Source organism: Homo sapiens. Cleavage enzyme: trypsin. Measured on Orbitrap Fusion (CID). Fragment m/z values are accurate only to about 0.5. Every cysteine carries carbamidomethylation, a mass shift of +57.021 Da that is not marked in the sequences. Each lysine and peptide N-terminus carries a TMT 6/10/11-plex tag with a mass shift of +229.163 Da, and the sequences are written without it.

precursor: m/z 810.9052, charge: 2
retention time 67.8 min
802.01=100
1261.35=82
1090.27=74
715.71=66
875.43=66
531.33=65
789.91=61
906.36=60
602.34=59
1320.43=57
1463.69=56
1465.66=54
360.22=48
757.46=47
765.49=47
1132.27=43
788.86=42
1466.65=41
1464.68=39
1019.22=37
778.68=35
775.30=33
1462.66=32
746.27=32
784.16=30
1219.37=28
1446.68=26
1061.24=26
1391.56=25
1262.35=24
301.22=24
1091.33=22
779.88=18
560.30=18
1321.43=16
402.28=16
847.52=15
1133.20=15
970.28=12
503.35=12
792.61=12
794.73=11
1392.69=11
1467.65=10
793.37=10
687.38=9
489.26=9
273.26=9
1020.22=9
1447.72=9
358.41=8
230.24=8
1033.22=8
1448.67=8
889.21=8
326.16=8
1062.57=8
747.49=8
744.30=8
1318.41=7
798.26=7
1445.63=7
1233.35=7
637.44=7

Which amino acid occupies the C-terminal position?
That is arginine (R).

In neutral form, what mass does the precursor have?
Mass (neutral) 1619.796 Da, computed as (m/z − 1.00728) × 2.

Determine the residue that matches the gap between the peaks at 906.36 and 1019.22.
A residue mass of 113.08, that of leucine or isoleucine (L/I), matches the observed gap of 112.86.

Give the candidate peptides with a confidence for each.
  ATEALCWAEGQR, probability 99%

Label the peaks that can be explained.
273.26 [a1], 301.22 [b1], 360.22 [y3], 402.28 [b2], 489.26 [y4], 503.35 [a3], 531.33 [b3], 560.30 [y5], 602.34 [b4], 687.38 [a5], 746.27 [y6], 802.01 [precursor-H2O++], 875.43 [b6], 889.21 [y7-NH3], 906.36 [y7], 1019.22 [y8], 1020.22 [y8 isotope], 1061.24 [b7], 1090.27 [y9], 1091.33 [y9 isotope], 1132.27 [b8], 1133.20 [b8 isotope], 1219.37 [y10], 1261.35 [b9], 1262.35 [b9 isotope], 1318.41 [b10], 1320.43 [y11], 1321.43 [y11 isotope], 1446.68 [b11], 1447.72 [b11 isotope]

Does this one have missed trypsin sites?
No site was missed.